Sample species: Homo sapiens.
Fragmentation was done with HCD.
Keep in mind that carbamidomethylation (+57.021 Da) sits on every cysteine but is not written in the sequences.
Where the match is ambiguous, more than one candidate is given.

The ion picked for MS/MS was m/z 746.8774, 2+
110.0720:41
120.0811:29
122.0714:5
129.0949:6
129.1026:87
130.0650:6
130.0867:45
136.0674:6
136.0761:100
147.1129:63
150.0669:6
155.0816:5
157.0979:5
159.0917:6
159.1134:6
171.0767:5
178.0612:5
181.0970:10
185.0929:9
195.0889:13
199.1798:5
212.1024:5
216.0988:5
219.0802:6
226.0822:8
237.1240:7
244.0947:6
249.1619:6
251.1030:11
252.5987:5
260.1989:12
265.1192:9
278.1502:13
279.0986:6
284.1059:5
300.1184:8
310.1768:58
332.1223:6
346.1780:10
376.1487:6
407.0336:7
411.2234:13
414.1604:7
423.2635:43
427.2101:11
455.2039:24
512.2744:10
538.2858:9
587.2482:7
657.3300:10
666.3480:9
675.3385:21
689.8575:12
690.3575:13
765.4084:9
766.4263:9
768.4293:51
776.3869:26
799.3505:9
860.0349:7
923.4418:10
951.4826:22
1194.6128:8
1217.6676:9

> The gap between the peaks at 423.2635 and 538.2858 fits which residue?
Gap 115.0223: aspartate (D), residue mass 115.0269.

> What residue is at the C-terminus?
K, that is, lysine.

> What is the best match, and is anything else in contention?
NPSDKWVQDYIK
Est. probability: 0.99
Could also be: none found

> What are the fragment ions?
- y1-H2O, 129.1026
- y1-NH3, 130.0867
- immonium Y, 136.0761
- y1, 147.1129
- immonium W, 159.0917
- b2, 212.1024
- y2, 260.1989
- int. PSD, 300.1184
- b4, 414.1604
- y3, 423.2635
- y4, 538.2858
- y5, 666.3480
- y11²⁺, 689.8575
- y11²⁺+i, 690.3575
- y6, 765.4084
- y7, 951.4826
- y9, 1194.6128

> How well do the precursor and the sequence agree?
m/z (calc) = 746.8752; error = +3.0 ppm.

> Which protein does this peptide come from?
C-C motif chemokine 14 (CCL14, Q16627), residues 77 to 88.